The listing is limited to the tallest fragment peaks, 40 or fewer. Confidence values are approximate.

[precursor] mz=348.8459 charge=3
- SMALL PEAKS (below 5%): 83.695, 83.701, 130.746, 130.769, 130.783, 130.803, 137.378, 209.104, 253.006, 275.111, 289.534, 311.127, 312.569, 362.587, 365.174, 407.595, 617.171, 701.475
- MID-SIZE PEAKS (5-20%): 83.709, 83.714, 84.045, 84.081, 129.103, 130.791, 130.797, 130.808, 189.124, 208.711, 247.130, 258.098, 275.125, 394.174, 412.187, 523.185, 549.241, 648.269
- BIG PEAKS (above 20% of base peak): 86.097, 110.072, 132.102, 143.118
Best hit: HHHHHAVGL (99%)
Modifications: none
Chemical formula: C46H65N19O10
Monoisotopic mass: 1043.5162 Da
Precursor mass error: -0.3 ppm
Explained intensity: 61%
Bonds covered: 5 of 8
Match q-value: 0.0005
Organism: Homo sapiens
Precursor neutral mass: 1043.516 Da
Fragment assignments: imm H (110.072); imm L/I (86.097); y1 (132.102); b2 (275.125); y2 (189.124); b4 (549.241); b3-H2O (394.174); a2 (247.130); b3 (412.187); internal HA (209.104)

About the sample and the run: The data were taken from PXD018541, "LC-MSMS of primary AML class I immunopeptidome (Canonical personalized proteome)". The biological source of the sample is Homo sapiens. Recorded for this sample: material: leukemic blasts; clinical group: acute myeloid leukemia; extract: MHC class I peptides. The peptides were not produced by a protease digestion step. Mass spectrometer used: Q Exactive HF.